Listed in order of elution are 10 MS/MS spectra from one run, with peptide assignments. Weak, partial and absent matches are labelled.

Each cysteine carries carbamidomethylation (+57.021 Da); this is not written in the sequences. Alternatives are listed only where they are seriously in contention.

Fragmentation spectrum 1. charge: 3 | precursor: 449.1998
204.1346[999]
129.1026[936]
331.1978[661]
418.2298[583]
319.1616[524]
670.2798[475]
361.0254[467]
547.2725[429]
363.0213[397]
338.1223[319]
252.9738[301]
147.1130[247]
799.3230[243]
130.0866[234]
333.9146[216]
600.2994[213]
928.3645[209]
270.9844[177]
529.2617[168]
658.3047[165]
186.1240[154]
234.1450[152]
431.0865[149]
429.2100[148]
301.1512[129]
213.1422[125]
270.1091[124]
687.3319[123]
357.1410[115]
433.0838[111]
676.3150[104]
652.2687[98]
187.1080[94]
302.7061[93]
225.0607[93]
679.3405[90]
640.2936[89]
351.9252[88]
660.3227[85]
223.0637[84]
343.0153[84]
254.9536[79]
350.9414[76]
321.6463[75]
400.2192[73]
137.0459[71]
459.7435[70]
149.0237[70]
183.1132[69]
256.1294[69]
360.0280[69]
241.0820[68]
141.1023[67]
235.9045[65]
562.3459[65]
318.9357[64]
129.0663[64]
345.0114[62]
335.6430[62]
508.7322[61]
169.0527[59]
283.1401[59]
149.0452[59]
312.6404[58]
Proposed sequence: KGAGDGS[Dehydrated]DEEVDGK [80%]; KGAGDGSD[Dehydrated]EEVDGK [5%]
The peaks do not settle the modification site.
Species: Homo sapiens
Explained peaks, assuming the first: 204.1346: y2, 129.1026: y1-18, 418.2298: y4, 319.1616: y3, 670.2798: b8, 547.2725: y5, 147.1130: y1, 799.3230: b9, 130.0866: y1-17, 928.3645: b10, 529.2617: y5-18, 658.3047: y6-18, 186.1240: b2, 429.2100: b5, 301.1512: y3-18, 676.3150: y6, 652.2687: b8-18, 187.1080: y2-17, 400.2192: y4-18, 129.0663: int(GA), 335.6430: b8^2

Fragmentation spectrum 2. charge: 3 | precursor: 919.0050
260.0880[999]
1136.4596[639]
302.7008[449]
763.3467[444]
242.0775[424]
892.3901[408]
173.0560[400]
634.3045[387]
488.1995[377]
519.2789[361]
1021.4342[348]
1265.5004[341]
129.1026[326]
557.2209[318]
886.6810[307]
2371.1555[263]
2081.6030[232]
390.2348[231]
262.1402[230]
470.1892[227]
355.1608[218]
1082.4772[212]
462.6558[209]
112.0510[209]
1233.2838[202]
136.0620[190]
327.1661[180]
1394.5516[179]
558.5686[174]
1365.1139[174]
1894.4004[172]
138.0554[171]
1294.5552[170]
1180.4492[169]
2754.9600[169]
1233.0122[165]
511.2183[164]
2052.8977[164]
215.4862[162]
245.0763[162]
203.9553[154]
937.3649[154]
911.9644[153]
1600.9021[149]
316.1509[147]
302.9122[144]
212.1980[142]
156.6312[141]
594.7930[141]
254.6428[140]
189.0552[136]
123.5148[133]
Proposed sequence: N[Deamidated]GS[Phospho]LDS[Phospho]PGKQDTEEDEEEDEKDK [90%]
Elemental formula: C102H161N27O58P2
Theoretical neutral mass: 2753.9954 Da
Matched intensity: 44%
Species: Homo sapiens
Explained peaks: 1136.4596: y9, 763.3467: y6, 242.0775: b3-98, 892.3901: y7, 173.0560: b2, 634.3045: y5, 488.1995: int(DEKD), 519.2789: y4, 1021.4342: y8, 1265.5004: y10, 129.1026: y1-18, 390.2348: y3, 262.1402: y2, 470.1892: b5-98, 355.1608: b4-98, 1394.5516: y11, 511.2183: y8^2

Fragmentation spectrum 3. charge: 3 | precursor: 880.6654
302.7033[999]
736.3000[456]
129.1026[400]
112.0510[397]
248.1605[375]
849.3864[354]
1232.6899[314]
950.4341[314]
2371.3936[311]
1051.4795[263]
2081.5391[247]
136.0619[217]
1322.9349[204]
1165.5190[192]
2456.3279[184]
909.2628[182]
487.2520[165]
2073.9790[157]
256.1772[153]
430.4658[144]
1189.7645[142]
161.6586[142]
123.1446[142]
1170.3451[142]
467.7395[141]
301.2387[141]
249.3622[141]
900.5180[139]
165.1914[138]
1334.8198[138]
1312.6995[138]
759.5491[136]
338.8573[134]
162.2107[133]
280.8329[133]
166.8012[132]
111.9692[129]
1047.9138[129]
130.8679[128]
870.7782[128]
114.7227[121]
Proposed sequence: KSDGVKES[Phospho]S[Phospho]ES[Phospho]TNTTIEDEDTK [45%]; KSDGVKES[Phospho]S[Phospho]EST[Phospho]NTTIEDEDTK [10%]; KSDGVKESS[Phospho]ES[Phospho]T[Phospho]NTTIEDEDTK [10%]; KSDGVKES[Phospho]SES[Phospho]T[Phospho]NTTIEDEDTK [10%]
The peaks do not settle the modification site.
Explained peaks, assuming the first: 736.3000: y6, 129.1026: y1-18, 248.1605: y2, 849.3864: y7, 950.4341: y8, 1051.4795: y9, 1165.5190: y10, 487.2520: b5

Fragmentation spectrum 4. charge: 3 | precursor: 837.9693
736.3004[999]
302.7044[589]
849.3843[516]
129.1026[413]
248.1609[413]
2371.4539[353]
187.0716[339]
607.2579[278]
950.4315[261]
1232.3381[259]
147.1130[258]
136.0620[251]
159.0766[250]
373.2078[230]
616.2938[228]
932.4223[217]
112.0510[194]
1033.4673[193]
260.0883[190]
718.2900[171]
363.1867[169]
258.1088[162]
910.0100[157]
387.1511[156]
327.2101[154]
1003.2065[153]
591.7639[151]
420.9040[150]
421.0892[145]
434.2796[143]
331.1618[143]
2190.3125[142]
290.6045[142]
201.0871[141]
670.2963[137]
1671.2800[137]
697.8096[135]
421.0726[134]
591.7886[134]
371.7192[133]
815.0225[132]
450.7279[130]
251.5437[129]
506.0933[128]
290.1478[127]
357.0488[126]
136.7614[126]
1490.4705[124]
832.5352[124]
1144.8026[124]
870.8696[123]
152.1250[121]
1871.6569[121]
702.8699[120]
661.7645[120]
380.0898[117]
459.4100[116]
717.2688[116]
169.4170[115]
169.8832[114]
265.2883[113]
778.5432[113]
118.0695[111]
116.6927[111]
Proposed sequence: SDGVKES[Phospho]S[Phospho]ES[Phospho]TNTTIEDEDTK [15%]; SDGVKESS[Phospho]ES[Phospho]T[Phospho]NTTIEDEDTK [10%]; SDGVKES[Phospho]SES[Phospho]T[Phospho]NTTIEDEDTK [10%]; SDGVKES[Phospho]S[Phospho]EST[Phospho]NTTIEDEDTK [10%]
The peaks do not settle the modification site.
Explained peaks, assuming the first: 736.3004: y6, 849.3843: y7, 129.1026: y1-18, 248.1609: y2, 607.2579: y5, 950.4315: y8, 147.1130: y1, 616.2938: b6, 932.4223: y8-18, 1033.4673: y9-18, 260.0883: b3, 718.2900: y6-18, 363.1867: y3

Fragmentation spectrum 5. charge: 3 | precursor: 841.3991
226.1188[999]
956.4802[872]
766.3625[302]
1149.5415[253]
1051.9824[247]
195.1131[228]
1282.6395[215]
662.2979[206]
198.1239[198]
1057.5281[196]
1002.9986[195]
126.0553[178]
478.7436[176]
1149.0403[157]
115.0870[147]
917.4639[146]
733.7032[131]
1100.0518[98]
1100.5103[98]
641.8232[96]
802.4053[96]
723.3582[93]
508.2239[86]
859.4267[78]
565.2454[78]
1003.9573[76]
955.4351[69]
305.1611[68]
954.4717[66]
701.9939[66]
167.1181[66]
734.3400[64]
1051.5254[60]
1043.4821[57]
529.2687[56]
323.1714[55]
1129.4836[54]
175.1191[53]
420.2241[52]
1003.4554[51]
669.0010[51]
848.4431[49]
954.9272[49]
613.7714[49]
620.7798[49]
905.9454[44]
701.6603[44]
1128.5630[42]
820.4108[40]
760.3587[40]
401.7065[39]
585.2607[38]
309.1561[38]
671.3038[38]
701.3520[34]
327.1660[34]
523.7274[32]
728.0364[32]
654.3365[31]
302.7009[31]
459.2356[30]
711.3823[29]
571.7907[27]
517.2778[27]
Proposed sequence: PQPPPPPPGAHS[Phospho]PGATPGPGTATAER [90%]
Elemental formula: C107H165N32O37P
Theoretical neutral mass: 2521.1751 Da
Matched intensity: 76%
Explained peaks: 226.1188: b2, 956.4802: y10, 766.3625: y24^3, 1149.5415: y24^2 iso1, 1051.9824: y22^2, 195.1131: int(PP), 1282.6395: y14, 198.1239: a2, 1057.5281: y11, 1002.9986: y22-98^2, 478.7436: y10^2, 1149.0403: y24^2, 1100.0518: y24-98^2, 1100.5103: y23^2, 641.8232: y14^2, 802.4053: y8, 859.4267: y9, 1003.9573: y21^2 iso1, 955.4351: y20^2 iso1, 305.1611: b3-18, 954.4717: y21-98^2, 167.1181: int(PP-28), 1051.5254: y23-98^2, 1043.4821: y22-17^2, 529.2687: y11^2, 323.1714: b3, 175.1191: y1, 420.2241: b4, 1003.4554: y21^2, 954.9272: y20^2, 620.7798: b12^2, 905.9454: y20-98^2, 1128.5630: y12, 401.7065: y8^2, 309.1561: int(PGPG), 327.1660: int(PGAT), 711.3823: b7, 571.7907: b12-98^2, 517.2778: b5

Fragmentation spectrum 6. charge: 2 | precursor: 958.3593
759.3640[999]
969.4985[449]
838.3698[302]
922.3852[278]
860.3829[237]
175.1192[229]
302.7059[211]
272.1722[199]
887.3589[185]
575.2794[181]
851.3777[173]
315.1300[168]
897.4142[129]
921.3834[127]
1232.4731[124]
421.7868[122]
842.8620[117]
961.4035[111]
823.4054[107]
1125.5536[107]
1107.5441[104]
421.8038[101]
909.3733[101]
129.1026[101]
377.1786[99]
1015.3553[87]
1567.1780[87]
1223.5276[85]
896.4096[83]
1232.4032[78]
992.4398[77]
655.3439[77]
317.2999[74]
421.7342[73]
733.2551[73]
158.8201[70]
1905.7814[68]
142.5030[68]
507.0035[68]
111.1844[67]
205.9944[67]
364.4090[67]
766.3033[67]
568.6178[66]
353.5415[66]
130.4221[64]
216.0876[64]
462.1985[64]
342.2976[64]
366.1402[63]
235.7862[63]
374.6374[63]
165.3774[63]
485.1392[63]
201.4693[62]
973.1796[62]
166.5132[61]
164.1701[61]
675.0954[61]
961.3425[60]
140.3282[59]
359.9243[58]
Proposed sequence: T[Phospho]SS[Phospho]KESS[Phospho]PIPSPTSDR [30%]; TS[Phospho]S[Phospho]KESS[Phospho]PIPSPTSDR [30%]; T[Phospho]S[Phospho]SKESS[Phospho]PIPSPTSDR [20%]
The peaks do not settle the modification site.
Explained peaks, assuming the first: 759.3640: y7, 969.4985: y9, 175.1192: y1, 575.2794: y5, 1125.5536: y11-98, 909.3733: prec-98^2, 377.1786: y3, 1223.5276: y11

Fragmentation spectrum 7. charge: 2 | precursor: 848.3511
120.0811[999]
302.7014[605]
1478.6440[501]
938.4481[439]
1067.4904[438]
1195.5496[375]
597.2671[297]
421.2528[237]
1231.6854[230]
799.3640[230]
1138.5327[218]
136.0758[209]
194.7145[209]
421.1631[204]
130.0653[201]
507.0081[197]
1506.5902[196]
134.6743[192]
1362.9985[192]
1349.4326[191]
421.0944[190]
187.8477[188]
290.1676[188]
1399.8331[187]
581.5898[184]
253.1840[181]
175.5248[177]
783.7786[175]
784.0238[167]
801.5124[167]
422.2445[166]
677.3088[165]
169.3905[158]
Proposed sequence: FS[Phospho]WGAEGQRPGFGYG [90%]
Elemental formula: C75H99N20O24P
Theoretical neutral mass: 1694.6879 Da
Matched intensity: 37%
Species: Homo sapiens
Explained peaks: 120.0811: imm F, 938.4481: y9, 1067.4904: y10, 1195.5496: y12, 597.2671: y6, 799.3640: prec-98^2, 1138.5327: y11, 136.0758: imm Y

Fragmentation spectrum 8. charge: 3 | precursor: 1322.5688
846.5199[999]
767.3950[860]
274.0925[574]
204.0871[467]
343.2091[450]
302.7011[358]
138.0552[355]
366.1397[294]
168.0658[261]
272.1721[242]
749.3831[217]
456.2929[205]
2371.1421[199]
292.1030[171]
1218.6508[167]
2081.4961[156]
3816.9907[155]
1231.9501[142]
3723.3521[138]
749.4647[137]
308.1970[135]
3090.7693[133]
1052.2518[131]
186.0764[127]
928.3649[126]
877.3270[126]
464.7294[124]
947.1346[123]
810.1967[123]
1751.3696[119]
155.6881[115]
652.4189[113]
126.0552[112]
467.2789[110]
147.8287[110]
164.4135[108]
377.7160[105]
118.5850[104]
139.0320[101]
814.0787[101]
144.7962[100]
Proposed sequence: TASEPPLAPPVS[Phospho]EEEDEEEEEEEDENEPPPVIAPR [60%]
Explained peaks: 846.5199: y8, 767.3950: b8, 343.2091: y3, 272.1721: y2, 749.3831: b8-18, 456.2929: y4, 1218.6508: y11, 749.4647: y7, 308.1970: int(PPL), 652.4189: y6

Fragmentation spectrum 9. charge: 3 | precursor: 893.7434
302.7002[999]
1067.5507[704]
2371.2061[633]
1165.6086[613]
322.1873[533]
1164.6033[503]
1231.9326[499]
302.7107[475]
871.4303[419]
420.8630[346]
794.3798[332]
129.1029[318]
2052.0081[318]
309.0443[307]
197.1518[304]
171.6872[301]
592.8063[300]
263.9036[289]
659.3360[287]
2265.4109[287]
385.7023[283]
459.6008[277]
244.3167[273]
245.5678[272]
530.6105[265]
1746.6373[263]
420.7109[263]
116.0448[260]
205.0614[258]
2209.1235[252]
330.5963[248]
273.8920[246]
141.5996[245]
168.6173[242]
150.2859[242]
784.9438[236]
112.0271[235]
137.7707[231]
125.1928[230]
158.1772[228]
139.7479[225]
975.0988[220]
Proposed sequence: KNVTESPSFS[Phospho]AGDNPPVLFSSDFR at M+1 [25%]; KNVTESPS[Phospho]FSAGDNPPVLFSSDFR at M+1 [25%]
The peaks do not settle the modification site.
Explained peaks, assuming the first: 1067.5507: y9, 1165.6086: y10 iso1, 322.1873: y2, 1164.6033: y10, 871.4303: y7, 659.3360: b6

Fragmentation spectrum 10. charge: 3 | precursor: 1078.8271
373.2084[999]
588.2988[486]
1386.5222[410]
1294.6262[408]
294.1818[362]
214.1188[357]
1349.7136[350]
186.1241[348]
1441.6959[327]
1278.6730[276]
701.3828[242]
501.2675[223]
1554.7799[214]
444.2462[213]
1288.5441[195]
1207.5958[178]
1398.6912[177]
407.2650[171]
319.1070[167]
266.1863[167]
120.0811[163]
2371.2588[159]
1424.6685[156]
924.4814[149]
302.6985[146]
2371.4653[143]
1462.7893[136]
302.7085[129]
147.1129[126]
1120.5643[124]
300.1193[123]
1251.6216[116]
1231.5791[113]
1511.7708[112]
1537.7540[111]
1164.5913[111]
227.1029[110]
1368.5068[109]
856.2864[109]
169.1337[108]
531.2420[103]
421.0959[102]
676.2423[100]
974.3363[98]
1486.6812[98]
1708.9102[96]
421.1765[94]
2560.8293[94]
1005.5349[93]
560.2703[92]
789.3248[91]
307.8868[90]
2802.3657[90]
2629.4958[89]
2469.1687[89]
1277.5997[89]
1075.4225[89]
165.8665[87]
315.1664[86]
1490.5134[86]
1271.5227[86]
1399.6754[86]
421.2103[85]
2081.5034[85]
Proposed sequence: NVTESPS[Phospho]FSAGDN[Deamidated]PPVLFSSDFRISGAPEK at M+1 [20%]; NVTESPSFSAGDNPPVLFS[Phospho]SDFRISGAPEK at M+2 [15%]; NVTESPSFSAGDNPPVLFSS[Phospho]DFRISGAPEK at M+2 [15%]; NVTESPSFS[Phospho]AGDNPPVLFSSDFRISGAPEK at M+2 [15%]
Explained peaks, assuming the first: 373.2084: y3, 588.2988: y6, 294.1818: int(PPV), 214.1188: b2, 186.1241: a2, 701.3828: y7, 501.2675: y5, 444.2462: y4, 407.2650: int(PPVL), 120.0811: imm F, 147.1129: y1, 531.2420: b5, 315.1664: b3

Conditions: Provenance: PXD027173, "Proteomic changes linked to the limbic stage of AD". The sample was prepared from Homo sapiens. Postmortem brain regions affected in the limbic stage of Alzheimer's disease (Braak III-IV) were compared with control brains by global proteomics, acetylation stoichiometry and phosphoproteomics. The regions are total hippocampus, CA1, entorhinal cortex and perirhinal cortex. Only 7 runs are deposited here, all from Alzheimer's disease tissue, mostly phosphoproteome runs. Conditions of this sample: material: brain tissue, CA1 field of hippocampus; clinical group: Alzheimer's disease (Braak stage III-IV); extract: Fe(III)-IMAC phosphopeptide enrichment. The peptides come from proteins digested with trypsin. These are HCD spectra acquired on Q Exactive HF.